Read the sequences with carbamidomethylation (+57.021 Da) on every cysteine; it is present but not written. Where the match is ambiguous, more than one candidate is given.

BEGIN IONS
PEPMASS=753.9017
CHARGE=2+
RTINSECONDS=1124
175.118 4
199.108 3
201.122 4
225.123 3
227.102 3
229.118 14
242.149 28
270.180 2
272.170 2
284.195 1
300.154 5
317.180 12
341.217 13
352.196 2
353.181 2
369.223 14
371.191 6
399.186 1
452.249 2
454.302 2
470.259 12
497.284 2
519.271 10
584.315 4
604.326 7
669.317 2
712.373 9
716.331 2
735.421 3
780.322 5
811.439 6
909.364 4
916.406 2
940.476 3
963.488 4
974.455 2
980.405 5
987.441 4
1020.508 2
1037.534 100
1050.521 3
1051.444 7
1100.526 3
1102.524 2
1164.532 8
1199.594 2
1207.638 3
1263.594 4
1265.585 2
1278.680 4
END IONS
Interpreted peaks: y1+ +R 175.118, y2+ +P 272.170, y3+ +P 369.223, y4+ +Q 497.284, y5+ +S 584.315, y6+ +Q 712.373, y7+ +V 811.439, y8+ +E 940.476, y9+ +P 1037.534, y9++ 519.271, y10+ +K[Acetyl] 1207.638, y10++ 604.326, y11+ +A 1278.680, b2+ +VE 229.118, b3+ +A 300.154, b4+ +K[Acetyl] 470.259, y3-NH3+ 352.196, y9-NH3+ 1020.508, b4-H2O+ 452.249, a2+ 201.122, int. PE-CO 199.108, int. PE 227.102, int. AK[Acetyl] 242.149, int. EAK[Acetyl]-H2O 353.181, int. EAK[Acetyl] 371.191, int. PEVQSQ 669.317
Ranked matches:
* VEAK[Acetyl]PEVQSQPPR (99%)
Molecular formula: C65H107N19O22
Monoisotopic mass: 1505.7838 Da
Precursor error: +3.3 ppm
Explained intensity: 72%
Backbone bonds with an ion: 11 of 12
Protein match: Ras GTPase-activating protein-binding protein 2 (G3BP2, Q9UN86)
Residues: 278-290
Organism: Homo sapiens
Precursor neutral mass: 1505.789 Da

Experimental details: This one is from Homo sapiens. Sample details: run type: fraction series; strain: Jurkat; material: cell lysate; extract: ubiquitinated peptides (COFRADIC enrichment); method: Q Exactive. Enzymatic digestion was performed using trypsin. The data were collected using HCD fragmentation.